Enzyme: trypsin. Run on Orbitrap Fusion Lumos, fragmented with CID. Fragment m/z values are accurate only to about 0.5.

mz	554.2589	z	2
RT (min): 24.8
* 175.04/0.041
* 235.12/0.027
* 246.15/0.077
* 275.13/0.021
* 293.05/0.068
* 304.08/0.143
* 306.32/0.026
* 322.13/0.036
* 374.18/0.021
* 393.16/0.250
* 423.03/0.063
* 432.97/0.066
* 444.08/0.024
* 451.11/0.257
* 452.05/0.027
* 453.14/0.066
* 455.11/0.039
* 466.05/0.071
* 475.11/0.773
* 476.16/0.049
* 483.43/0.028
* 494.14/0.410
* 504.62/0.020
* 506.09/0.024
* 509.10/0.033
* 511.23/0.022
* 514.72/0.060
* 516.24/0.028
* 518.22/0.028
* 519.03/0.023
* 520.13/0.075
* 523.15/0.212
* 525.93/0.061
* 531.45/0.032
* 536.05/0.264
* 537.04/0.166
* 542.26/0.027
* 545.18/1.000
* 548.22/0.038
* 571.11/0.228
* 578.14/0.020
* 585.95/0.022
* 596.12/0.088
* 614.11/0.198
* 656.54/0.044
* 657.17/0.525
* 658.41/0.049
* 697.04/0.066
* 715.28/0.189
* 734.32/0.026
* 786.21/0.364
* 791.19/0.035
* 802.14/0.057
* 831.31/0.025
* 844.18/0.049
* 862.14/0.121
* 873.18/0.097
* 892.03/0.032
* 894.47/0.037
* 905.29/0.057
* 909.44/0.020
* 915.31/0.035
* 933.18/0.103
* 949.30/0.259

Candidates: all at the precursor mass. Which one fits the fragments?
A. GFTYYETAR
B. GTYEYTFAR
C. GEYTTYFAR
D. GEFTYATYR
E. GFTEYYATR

GTYEYTFAR, listed as B. Number of matched b and y ions: 9 for A, 15 for B, 9 for C, 3 for D and 6 for E.

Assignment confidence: almost certain, 99%
Fragment matches:
175.04 y1
246.15 y2
304.08 b3-18
322.13 b3
393.16 y3
423.03 a4
432.97 b4-18
451.11 b4
452.05 b4 13C
475.11 y7^2
494.14 y4
545.18 p-18^2
596.12 b5-18
614.11 b5
657.17 y5
715.28 b6
786.21 y6
844.18 b7-18
862.14 b7
905.29 a8
915.31 b8-18
933.18 b8
949.30 y7